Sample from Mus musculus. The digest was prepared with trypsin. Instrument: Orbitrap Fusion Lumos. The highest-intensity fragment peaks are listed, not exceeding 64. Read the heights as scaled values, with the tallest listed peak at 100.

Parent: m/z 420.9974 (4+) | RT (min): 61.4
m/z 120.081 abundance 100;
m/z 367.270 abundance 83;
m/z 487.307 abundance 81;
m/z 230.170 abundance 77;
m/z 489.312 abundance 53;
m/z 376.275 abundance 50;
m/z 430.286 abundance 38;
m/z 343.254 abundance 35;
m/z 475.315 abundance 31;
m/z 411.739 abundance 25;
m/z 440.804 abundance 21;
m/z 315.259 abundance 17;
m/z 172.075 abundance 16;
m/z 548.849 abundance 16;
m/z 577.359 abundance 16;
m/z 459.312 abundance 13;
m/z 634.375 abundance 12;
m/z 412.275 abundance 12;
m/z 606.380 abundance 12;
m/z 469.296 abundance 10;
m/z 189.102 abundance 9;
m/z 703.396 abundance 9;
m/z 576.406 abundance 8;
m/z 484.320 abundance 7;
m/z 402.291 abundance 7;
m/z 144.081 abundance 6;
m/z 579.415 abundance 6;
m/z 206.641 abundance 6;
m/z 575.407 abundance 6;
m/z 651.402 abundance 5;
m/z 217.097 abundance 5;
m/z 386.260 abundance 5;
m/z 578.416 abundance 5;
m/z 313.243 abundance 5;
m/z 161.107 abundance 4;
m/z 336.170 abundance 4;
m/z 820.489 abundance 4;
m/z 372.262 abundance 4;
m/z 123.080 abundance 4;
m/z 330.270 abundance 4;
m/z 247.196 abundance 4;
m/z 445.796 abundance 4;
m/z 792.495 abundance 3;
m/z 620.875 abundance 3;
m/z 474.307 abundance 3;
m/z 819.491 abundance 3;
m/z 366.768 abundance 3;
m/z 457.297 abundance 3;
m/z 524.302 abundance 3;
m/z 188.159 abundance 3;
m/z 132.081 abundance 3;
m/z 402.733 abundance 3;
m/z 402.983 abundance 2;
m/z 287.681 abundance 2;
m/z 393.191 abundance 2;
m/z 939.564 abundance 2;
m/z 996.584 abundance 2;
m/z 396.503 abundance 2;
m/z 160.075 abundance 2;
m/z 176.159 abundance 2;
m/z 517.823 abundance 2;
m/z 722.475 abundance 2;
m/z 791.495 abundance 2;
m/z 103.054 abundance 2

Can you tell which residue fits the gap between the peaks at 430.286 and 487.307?
The observed gap, 57.021, agrees with the residue mass of glycine (G), 57.021.

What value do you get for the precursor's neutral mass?
M = (m/z − 1.00728) × 4 = 1679.960 Da.

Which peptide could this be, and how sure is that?
[+229.1629]-LSGFS[+79.9663]FK[+229.1629]K[+229.1629]
Confidence: 99%

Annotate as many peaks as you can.
376.275 is y1 +K[+229.1629], 367.270 is y2^2 +K[+229.1629], 440.804 is y3^2 +F, 524.302 is y4^2 +S[+79.9663], 343.254 is b1 +[+229.1629]-L, 430.286 is b2 +S, 487.307 is b3 +G, 634.375 is b4 +F, 475.315 is y4-H3PO4^2, 548.849 is y5-H3PO4^2, 577.359 is y6-H3PO4^2, 620.875 is y7-H3PO4^2, 412.275 is b2-H2O, 469.296 is b3-H2O, 703.396 is b5-H3PO4, 315.259 is a1, 402.291 is a2, 459.312 is a3, 606.380 is a4, 396.503 is p-H3PO4^4, 120.081 is immonium F, 230.170 is whole tag

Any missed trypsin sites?
After K7; 1 in total.